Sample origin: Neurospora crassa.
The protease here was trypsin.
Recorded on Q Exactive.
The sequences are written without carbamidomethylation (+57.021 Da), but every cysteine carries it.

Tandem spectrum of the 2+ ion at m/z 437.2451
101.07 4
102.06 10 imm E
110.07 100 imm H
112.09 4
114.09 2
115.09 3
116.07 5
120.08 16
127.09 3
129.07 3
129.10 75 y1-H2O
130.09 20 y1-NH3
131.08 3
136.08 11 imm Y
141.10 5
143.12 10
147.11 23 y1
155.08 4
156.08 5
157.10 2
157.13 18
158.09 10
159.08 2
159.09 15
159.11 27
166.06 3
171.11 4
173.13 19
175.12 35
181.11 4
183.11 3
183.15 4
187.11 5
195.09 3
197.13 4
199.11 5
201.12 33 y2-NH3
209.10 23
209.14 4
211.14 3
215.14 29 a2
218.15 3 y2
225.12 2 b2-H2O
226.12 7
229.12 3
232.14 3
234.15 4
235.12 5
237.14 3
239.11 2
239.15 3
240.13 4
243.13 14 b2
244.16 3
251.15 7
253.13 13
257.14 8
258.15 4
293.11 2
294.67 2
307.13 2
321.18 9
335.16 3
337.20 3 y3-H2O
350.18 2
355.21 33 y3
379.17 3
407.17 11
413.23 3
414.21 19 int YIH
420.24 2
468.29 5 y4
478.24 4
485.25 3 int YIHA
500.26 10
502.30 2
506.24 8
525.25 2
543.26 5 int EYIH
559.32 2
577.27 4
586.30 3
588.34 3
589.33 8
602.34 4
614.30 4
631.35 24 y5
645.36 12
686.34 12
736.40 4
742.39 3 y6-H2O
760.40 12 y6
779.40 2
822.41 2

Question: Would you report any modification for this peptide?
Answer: No, none to report.

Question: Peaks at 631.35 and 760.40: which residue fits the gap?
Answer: The separation is 129.05, consistent with glutamate (E) at residue mass 129.04.

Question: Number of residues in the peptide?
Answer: 7 residues.

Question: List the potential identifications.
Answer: IEYIHAK
Reliability: 0.99

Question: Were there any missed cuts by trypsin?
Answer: No.

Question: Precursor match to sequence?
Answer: +0.1 ppm, based on a calculated m/z of 437.2451.